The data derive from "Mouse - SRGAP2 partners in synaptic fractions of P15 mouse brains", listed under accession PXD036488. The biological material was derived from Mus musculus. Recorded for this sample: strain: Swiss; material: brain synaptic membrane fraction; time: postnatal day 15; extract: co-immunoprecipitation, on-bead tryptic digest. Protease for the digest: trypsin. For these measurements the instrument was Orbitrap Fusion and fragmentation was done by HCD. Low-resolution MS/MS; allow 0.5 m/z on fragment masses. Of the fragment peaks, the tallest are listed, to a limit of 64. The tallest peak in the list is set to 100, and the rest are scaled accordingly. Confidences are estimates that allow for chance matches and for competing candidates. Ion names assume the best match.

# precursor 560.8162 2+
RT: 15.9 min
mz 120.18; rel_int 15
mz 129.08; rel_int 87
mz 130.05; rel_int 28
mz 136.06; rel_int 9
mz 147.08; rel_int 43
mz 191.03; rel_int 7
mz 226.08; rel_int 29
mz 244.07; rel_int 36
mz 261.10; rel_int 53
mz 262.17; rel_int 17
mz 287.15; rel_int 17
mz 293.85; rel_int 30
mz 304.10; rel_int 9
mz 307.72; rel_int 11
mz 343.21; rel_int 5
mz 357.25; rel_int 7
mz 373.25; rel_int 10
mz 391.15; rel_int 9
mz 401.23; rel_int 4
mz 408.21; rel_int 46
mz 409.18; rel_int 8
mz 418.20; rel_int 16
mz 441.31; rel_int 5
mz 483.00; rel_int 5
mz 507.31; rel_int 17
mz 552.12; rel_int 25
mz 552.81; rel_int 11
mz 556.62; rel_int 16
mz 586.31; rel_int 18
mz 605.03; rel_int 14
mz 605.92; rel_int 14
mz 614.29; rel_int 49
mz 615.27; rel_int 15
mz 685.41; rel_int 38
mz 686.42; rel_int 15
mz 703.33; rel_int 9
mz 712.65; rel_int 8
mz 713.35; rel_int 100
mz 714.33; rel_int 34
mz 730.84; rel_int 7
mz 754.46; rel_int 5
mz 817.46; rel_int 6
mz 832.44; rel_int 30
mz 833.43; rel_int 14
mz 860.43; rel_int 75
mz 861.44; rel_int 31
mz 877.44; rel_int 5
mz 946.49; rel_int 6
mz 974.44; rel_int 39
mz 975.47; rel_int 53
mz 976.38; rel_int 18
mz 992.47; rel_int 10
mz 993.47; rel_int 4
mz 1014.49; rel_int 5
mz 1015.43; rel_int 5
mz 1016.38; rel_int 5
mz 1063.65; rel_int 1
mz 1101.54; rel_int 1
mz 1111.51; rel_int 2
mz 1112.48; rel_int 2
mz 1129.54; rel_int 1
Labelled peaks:
- 147.08: y1
- 261.10: y2
- 408.21: y3
- 507.31: y4
- 703.33: y6
- 817.46: y7
- 304.10: b2
- 418.20: b3
- 614.29: b5
- 307.72: b5^2
- 713.35: b6
- 357.25: b6^2
- 860.43: b7
- 974.44: b8
- 129.08: y1-H2O
- 244.07: y2-NH3
- 391.15: y3-NH3
- 287.15: b2-NH3
- 401.23: b3-NH3
- 586.31: a5
- 946.49: a8
- 615.27: b5 isotope
- 714.33: b6 isotope
- 861.44: b7 isotope
Peptide call: FRNPVVFNK
ID confidence: very strong
Elemental formula: C53H81N15O12
Calculated monoisotopic mass: 1119.6189 Da
Error: -1.0 ppm
Share of listed intensity explained: 61%
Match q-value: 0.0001